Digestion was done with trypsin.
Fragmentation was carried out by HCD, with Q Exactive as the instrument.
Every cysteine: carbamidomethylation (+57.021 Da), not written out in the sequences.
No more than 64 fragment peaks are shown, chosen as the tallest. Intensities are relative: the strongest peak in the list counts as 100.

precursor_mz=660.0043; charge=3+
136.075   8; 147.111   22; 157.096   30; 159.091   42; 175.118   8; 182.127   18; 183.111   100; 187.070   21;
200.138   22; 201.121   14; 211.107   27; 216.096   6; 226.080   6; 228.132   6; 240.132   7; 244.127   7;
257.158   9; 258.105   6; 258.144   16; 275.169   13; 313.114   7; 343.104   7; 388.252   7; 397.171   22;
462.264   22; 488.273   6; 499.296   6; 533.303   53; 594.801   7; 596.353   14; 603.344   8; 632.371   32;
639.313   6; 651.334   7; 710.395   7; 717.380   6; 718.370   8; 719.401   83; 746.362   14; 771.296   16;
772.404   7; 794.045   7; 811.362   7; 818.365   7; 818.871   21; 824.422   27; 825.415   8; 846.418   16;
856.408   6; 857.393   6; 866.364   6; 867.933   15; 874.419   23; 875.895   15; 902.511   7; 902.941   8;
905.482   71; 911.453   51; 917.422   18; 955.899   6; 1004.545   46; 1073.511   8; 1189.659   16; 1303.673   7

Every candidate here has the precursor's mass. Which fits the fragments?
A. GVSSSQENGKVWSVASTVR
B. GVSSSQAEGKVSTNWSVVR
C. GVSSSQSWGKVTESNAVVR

A, that is, GVSSSQENGKVWSVASTVR. How many b and y ions does each candidate match? 14 for A, 6 for B and 6 for C.

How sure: high
Marked peaks: [(157.10, "b2"), (159.09, "immonium W"), (175.12, "y1"), (183.11, "TV-H2O internal"), (201.12, "TV internal"), (216.10, "SQ internal"), (240.13, "SVA-H2O internal"), (244.13, "b3"), (257.16, "y2-NH3"), (258.11, "QE internal"), (258.14, "SVA internal"), (462.26, "y4"), (533.30, "y5"), (632.37, "y6"), (719.40, "y7"), (824.42, "y15(2+)"), (867.93, "y16(2+)"), (902.94, "y17-NH3(2+)"), (905.48, "y8"), (911.45, "y17(2+)"), (1004.55, "y9"), (1073.51, "b11"), (1189.66, "y11")]